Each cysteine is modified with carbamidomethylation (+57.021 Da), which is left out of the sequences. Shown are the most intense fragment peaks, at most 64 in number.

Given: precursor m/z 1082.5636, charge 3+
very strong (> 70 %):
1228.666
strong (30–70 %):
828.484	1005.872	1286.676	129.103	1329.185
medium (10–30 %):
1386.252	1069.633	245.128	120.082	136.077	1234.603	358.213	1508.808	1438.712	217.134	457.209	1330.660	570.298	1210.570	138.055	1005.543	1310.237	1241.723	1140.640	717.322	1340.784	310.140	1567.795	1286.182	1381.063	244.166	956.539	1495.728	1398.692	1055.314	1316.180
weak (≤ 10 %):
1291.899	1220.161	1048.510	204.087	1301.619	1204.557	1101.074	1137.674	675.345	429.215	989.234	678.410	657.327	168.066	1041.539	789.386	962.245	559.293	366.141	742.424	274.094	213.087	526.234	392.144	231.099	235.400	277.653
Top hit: ETPFLSNPGTNLVFEDEITALQPEVDKLK at M+1 (good)
Explained intensity: 45% | Bonds covered: 11 of 28 | Source protein: 5'-nucleotidase (NT5E, P21589) | Protein's organism: Homo sapiens
Ions assigned:
- 1228.666: y22++
- 828.484: y7
- 129.103: y1-H2O
- 1329.185: y24++
- 1069.633: y9
- 120.082: imm F
- 358.213: internal PFL
- 457.209: b4-H2O
- 570.298: b5-H2O
- 1241.723: y11
- 1140.640: y10
- 310.140: b3-H2O
- 956.539: y8
- 1220.161: y22-NH3++
- 1101.074: y19++
- 675.345: b6
- 657.327: b6-H2O
- 789.386: b7
- 559.293: internal PFLSN
- 742.424: y13++
- 213.087: b2-H2O
- 392.144: internal FED
- 231.099: b2

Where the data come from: Sample from Homo sapiens. Recorded for this sample: strain: MDA-MB-231 parental; material: conditioned medium (secretome); treatment: normoxia (21% oxygen); time: 24 h; medium: serum-free DMEM; method: label-free. The peptides come from proteins digested with trypsin. Fragmentation mode: HCD.